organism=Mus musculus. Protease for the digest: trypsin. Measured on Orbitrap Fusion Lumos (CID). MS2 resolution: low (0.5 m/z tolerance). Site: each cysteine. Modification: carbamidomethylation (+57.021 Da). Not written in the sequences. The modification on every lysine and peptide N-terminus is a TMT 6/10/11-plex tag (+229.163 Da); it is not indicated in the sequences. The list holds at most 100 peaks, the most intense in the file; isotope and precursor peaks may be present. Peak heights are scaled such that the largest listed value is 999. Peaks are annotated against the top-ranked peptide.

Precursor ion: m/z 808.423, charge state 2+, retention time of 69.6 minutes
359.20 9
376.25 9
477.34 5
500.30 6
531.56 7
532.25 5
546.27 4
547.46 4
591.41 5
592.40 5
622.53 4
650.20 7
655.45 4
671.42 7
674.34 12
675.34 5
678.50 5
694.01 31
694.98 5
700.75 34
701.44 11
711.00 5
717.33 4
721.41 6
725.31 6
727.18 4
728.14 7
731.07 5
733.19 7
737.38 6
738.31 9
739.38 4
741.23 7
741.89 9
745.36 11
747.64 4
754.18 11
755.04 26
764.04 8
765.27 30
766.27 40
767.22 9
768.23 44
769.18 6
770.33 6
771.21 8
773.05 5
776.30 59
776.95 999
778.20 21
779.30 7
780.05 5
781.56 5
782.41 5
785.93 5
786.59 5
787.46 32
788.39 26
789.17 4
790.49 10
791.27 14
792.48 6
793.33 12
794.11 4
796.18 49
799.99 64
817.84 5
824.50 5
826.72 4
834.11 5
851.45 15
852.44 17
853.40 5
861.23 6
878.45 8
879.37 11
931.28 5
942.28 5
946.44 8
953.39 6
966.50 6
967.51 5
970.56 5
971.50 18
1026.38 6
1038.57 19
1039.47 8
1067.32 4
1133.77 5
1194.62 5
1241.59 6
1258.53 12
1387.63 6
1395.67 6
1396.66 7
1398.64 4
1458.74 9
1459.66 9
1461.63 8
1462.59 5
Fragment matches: 765.27 [b4]
Proposed sequence: EYQDLM[Oxidation]NTK
P(correct): 0.60
Runners-up: none of these, probability 0.40